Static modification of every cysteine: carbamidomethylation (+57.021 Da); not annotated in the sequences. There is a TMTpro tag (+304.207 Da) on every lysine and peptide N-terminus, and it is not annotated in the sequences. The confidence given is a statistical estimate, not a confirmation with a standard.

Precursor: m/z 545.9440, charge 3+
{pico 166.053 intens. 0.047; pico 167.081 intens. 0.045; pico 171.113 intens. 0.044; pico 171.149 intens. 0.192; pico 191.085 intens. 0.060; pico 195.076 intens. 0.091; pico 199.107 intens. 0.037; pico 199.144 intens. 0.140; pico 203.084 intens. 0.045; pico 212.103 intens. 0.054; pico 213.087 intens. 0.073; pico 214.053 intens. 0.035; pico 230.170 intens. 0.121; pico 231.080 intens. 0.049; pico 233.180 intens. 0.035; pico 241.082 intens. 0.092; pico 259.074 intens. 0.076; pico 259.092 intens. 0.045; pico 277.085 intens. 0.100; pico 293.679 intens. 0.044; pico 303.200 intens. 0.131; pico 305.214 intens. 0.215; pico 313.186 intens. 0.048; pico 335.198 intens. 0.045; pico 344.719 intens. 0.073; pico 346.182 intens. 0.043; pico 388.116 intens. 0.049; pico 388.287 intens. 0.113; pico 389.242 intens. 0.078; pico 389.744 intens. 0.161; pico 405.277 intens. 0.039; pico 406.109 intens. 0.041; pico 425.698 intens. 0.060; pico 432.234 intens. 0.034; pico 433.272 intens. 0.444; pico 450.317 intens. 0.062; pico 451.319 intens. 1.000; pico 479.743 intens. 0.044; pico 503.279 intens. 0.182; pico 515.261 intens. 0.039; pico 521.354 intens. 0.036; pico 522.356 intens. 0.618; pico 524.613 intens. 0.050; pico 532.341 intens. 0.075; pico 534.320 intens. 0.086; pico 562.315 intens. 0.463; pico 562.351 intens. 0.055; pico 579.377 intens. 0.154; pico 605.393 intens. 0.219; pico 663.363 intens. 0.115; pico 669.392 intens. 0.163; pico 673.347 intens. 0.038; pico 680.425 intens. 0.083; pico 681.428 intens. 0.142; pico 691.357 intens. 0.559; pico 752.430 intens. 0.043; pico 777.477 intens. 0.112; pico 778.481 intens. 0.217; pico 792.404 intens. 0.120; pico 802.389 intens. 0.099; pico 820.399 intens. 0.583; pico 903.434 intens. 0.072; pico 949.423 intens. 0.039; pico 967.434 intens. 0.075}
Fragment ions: y1 at 451.319 | y2 at 522.356 | b4 at 820.399 | b3 at 691.357 | b2 at 562.315 | b1 at 433.272 | y3-CH4SO at 605.393 | intact tag at 305.214 | y3 at 669.392 | y3-CH4SO^2 at 303.200 | a4 at 792.404 | a3 at 663.363 | int EM[Oxidation] at 277.085 | b4-H2O at 802.389 | int EE-H2O at 241.082 | a2 at 534.320 | int EM[Oxidation]-H2O at 259.074 | b5 at 967.434 | b5-CH4SO at 903.434 | p-CH4SO^3 at 524.613 | y3^2 at 335.198 | int EE at 259.092 | y4-CH4SO at 752.430 | a1 at 405.277 | b5-H2O at 949.423 | b3-H2O at 673.347
Top hit: QEEEM[Oxidation]M[Oxidation]AK
Chance of being right: 0.99
PTMs: oxidation on M5 and oxidation on M6
Elemental formula: C55[13C]14H116N12[15N]4O24S2
Calculated monoisotopic mass: 1634.8141 Da
Error: -2.4 ppm
Share of listed intensity explained: 65%
Protein: Myosin-9 (MYH9, P35579)
Position in protein: 843-850
Species: Homo sapiens

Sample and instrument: The specimen is from Homo sapiens. The proteins underwent trypsin digestion. Precursors were fragmented using HCD; instrument: Orbitrap Exploris 480.